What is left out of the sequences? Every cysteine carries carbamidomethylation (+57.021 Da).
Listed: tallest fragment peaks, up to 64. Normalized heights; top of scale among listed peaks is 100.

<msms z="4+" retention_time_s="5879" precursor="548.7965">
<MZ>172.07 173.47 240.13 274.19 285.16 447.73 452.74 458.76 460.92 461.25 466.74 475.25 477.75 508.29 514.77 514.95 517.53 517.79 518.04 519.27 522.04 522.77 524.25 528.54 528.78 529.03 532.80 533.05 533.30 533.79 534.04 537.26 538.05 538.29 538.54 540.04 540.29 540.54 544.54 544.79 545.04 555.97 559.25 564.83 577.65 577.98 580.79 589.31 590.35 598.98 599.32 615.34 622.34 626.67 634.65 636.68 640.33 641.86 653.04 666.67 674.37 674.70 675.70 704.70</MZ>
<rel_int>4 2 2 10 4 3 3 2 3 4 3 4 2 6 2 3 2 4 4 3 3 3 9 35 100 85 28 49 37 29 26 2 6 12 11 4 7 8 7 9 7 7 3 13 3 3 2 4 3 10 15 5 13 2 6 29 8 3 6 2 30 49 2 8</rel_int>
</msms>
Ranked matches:
* (carb)-QILEREHDLVLPM(ox)REVR (prob. 70%)
Assigned peaks: [(274.19, "y(2)"), (458.76, "y(7)²⁺"), (508.29, "y(8)²⁺"), (564.83, "y(9)²⁺"), (622.34, "y(10)²⁺"), (460.92, "y(11)³⁺"), (555.97, "y(13)³⁺"), (598.98, "y(14)³⁺"), (636.68, "y(15)³⁺"), (674.37, "y(16)³⁺"), (172.07, "b(1)"), (285.16, "b(2)"), (475.25, "b(7)²⁺"), (589.31, "b(9)²⁺"), (640.33, "b(15)³⁺"), (466.74, "b(7)-NH3²⁺"), (524.25, "b(8)-NH3²⁺"), (580.79, "b(9)-NH3²⁺"), (532.80, "prec-CH4SO⁴⁺"), (544.54, "prec-NH3⁴⁺"), (461.25, "y(11)³⁺ iso1"), (533.05, "prec-CH4SO⁴⁺ iso1"), (533.30, "prec-CH4SO⁴⁺ iso2"), (544.79, "prec-NH3⁴⁺ iso1"), (545.04, "prec-NH3⁴⁺ iso2"), (599.32, "y(14)³⁺ iso1"), (674.70, "y(16)³⁺ iso1")]

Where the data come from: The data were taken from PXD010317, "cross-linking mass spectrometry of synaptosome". The sample analysed here came from Mus musculus. Cleavage enzyme: trypsin. Data were collected with CID fragmentation on LTQ Orbitrap Elite.